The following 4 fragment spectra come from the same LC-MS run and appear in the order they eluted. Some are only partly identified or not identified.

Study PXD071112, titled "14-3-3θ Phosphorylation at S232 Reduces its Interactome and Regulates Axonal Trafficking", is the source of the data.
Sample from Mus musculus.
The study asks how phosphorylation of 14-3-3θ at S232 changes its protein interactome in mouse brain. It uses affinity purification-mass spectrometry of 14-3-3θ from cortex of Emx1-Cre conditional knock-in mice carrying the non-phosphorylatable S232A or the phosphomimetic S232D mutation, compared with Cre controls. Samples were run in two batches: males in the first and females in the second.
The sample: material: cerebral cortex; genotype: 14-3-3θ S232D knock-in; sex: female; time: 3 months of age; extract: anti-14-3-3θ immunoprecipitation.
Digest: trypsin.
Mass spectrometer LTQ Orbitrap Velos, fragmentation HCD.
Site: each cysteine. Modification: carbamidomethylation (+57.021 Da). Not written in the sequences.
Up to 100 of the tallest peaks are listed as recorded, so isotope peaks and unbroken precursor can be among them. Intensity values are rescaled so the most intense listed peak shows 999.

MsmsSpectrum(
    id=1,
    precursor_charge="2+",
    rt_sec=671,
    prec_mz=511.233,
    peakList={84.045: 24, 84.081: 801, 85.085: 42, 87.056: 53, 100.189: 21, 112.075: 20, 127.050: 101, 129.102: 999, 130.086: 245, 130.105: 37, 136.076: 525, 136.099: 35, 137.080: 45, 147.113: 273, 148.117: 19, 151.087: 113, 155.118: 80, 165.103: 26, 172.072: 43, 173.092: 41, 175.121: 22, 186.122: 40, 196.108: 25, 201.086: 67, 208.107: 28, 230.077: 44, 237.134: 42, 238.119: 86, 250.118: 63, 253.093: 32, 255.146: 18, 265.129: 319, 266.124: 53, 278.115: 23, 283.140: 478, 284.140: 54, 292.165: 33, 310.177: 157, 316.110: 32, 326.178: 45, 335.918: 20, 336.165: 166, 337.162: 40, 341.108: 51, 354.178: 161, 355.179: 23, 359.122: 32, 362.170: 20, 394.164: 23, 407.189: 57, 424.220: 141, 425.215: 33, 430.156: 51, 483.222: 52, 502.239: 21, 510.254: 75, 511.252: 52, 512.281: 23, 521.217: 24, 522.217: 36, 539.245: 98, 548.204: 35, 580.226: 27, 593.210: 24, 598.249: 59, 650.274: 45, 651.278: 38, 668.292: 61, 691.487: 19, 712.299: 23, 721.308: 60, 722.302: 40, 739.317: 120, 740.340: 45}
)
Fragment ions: 147.11 is y1 | 310.18 is y2 | 424.22 is y3 | 539.25 is y4 | 668.29 is y5 | 739.32 is y6 | 283.14 is b3 | 354.18 is b4 | 483.22 is b5 | 598.25 is b6 | 712.30 is b7 | 129.10 is y1-18 | 130.09 is y1-17 | 292.17 is y2-18 | 407.19 is y3-17 | 522.22 is y4-17 | 650.27 is y5-18 | 721.31 is y6-18 | 722.30 is y6-17 | 425.22 is y7-18^2+ | 265.13 is b3-18 | 336.17 is b4-18 | 127.05 is a2 | 255.15 is a3 | 173.09 is internal AE-28 | 186.12 is internal GK | 201.09 is internal AE | 230.08 is internal DN | 250.12 is internal NY-28 | 278.12 is internal NY | 341.11 is internal EDN-18 | 359.12 is internal EDN | 430.16 is internal AEDN | 84.05 is imm. E-18 | 84.08 is imm. K-17 | 87.06 is imm. N | 136.08 is imm. Y | 85.09 is imm. K-17 M+1 | 130.11 is y1-18 M+1 | 137.08 is imm. Y M+1 | 148.12 is y1 M+1 | 355.18 is b4 M+1 | 651.28 is y5-18 M+1
Rank 1: N(-17.03)GKAEDNYK (70%); alternatively anything else (30%)
Neutral mass: 1020.451 Da

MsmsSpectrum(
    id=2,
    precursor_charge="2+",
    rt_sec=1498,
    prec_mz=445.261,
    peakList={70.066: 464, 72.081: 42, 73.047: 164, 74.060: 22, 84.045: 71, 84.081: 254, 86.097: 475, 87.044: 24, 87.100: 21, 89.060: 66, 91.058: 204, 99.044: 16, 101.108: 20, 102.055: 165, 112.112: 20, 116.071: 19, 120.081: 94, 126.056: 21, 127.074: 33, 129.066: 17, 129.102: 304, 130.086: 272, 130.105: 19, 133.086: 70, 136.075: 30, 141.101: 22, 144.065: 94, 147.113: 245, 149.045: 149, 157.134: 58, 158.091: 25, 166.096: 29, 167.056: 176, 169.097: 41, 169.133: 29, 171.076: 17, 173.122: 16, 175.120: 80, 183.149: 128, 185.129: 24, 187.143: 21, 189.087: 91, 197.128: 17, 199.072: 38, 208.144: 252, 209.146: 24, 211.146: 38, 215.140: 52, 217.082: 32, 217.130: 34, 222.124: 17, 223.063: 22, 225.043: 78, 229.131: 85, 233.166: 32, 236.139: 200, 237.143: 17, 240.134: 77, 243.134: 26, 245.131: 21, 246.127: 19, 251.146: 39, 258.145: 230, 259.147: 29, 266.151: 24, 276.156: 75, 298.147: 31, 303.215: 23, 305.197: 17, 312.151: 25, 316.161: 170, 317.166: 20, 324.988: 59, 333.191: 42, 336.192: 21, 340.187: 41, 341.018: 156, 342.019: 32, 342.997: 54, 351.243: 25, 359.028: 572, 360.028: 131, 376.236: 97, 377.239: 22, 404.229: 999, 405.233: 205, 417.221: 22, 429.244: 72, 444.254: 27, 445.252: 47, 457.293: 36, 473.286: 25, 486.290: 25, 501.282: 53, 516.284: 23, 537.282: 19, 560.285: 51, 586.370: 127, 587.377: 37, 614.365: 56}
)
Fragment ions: no assignments
Rank 1: no confident match
Neutral mass: 888.507 Da

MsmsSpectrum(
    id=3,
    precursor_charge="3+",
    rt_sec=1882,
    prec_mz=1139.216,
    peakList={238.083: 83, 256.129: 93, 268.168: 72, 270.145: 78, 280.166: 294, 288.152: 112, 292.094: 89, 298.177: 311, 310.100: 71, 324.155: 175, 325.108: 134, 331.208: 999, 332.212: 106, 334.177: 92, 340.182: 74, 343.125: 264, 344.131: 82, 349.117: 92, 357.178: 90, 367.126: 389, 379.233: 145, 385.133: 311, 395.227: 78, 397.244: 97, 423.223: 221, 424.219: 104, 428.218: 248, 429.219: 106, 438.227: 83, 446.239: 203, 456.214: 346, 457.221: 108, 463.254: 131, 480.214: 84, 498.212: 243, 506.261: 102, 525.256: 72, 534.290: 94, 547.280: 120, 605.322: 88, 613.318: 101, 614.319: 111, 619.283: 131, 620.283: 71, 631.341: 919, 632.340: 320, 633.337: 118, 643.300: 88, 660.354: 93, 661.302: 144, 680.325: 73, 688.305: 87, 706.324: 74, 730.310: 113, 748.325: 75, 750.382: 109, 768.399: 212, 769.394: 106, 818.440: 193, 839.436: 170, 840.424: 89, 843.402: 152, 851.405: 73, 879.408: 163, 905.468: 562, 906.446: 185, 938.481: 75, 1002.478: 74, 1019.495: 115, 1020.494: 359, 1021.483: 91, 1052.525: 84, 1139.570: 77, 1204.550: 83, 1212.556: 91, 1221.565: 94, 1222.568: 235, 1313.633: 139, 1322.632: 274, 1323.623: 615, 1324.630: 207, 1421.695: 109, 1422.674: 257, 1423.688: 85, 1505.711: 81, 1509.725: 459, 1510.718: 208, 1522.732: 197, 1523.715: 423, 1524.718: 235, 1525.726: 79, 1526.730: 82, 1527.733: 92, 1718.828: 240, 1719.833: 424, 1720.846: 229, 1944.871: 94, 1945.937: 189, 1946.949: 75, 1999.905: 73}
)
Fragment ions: no assignments
Rank 1: none found
Neutral mass: 3414.626 Da

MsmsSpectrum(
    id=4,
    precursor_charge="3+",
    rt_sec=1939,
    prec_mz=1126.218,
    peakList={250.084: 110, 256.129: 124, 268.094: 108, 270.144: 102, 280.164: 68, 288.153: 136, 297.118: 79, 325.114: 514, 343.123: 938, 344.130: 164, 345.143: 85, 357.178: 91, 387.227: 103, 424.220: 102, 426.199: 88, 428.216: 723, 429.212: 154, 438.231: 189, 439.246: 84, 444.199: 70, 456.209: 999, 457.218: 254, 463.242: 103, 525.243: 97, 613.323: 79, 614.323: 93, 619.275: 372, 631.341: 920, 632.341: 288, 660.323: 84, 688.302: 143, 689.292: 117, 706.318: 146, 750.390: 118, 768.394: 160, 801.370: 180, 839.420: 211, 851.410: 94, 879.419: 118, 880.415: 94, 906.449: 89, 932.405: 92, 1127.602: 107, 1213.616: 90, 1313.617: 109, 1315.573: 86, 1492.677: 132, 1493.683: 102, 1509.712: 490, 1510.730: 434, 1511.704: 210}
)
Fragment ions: 463.24 is y4 | 631.34 is y6 | 768.39 is y7 | 1313.62 is y12 | 906.45 is y17^2+ | 343.12 is b4 | 456.21 is b5 | 619.28 is b6 | 706.32 is b7 | 613.32 is y6-18 | 614.32 is y6-17 | 750.39 is y7-18 | 268.09 is b3-18 | 325.11 is b4-18 | 688.30 is b7-18 | 801.37 is b8-18 | 428.22 is a5 | 270.14 is internal PAT | 288.15 is internal SLS | 387.23 is internal LSSV | 632.34 is y6 M+1
Rank 1: Q(-17.03)SSGLYSLSSVVSVTSSSQPVTCNVAHPATNTK (35%); alternatively anything else (65%)
Neutral mass: 3375.632 Da